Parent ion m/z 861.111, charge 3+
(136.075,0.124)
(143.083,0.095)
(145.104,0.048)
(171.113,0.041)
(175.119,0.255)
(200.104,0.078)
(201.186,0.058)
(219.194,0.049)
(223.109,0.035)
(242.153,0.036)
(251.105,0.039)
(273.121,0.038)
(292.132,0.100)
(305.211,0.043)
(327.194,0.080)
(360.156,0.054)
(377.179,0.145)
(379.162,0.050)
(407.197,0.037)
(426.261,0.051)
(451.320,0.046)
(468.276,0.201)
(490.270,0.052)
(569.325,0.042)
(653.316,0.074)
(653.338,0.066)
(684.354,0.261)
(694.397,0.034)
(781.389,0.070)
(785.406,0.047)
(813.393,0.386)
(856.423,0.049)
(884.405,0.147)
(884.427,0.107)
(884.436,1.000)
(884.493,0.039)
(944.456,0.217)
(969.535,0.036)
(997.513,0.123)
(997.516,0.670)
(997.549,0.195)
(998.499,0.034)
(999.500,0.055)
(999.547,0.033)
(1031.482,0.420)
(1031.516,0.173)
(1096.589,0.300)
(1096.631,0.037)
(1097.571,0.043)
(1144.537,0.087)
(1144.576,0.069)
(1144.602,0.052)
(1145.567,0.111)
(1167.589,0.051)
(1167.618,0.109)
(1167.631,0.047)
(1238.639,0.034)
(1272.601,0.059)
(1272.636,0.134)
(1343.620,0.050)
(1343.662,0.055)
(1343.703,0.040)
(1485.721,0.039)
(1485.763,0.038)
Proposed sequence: (+304.21)-YTDEALVAAAQLSYQYISDR [secure]
Modified residues: an iTRAQ 8-plex tag on the N-terminus
Molecular formula: C108[13C]7H177N28[15N]O38
Calculated mass: 2580.3015 Da
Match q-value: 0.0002
From protein: Clp R domain-containing protein (Ahy_A08g041178, A0A445C1V2)
Organism: Arachis hypogaea
Explained peaks: 175.119: y1, 377.179: y3, 490.270: y4, 653.316: y5, 781.389: y6, 944.456: y7, 1031.482: y8, 1144.576: y9, 1272.636: y10, 1343.662: y11, 1485.721: y13, 468.276: b1, 569.325: b2, 684.354: b3, 813.393: b4, 884.427: b5, 997.513: b6, 1096.589: b7, 1167.618: b8, 1238.639: b9, 273.121: y2-NH3, 360.156: y3-NH3, 998.499: y18-NH3 2+, 785.406: a4, 143.083: internal-AA, 171.113: internal-VA, 200.104: internal-AQ, 223.109: internal-SY-CO, 251.105: internal-SY, 292.132: internal-YQ, 379.162: internal-SYQ, 136.075: Y immonium, 305.211: intact tag

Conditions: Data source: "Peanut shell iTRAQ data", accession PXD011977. The origin of the sample is Arachis hypogaea. Recorded for this sample: run type: fraction series; material: shell; extract: high-pH reversed-phase peptide fraction; itraq channels: mixed treatment conditions. The digest was prepared with trypsin. Spectrometer: TripleTOF 5600.